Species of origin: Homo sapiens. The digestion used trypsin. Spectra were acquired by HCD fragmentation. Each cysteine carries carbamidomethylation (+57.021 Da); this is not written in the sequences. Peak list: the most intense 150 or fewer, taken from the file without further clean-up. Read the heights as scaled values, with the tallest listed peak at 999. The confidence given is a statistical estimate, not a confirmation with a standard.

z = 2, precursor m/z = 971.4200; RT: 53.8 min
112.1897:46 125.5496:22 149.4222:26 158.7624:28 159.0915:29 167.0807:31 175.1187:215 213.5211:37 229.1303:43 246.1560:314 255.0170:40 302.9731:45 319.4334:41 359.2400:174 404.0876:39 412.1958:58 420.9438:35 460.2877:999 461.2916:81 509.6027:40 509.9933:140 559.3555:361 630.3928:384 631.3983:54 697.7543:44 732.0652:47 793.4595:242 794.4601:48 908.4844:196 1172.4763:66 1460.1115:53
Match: ADPWQECM(+15.99)DYAVTLAR
Estimated confidence: 90%
Runners-up: none
Cleavages seen: 8 of 15
Protein match: Inositol monophosphatase 1 (IMPA1, P29218)
Position in protein: 2-17
Taxon: Homo sapiens
Stretches of unproven order: A1-M8
Marked peaks: y1 = 175.1187 | y2 = 246.1560 | y3 = 359.2400 | y4 = 460.2877 | y5 = 559.3555 | y6 = 630.3928 | y7 = 793.4595 | y8 = 908.4844 | y2-NH3 = 229.1303 | internal PWQ = 412.1958 | imm. W = 159.0915 | y4 isotope = 461.2916 | y6 isotope = 631.3983 | y7 isotope = 794.4601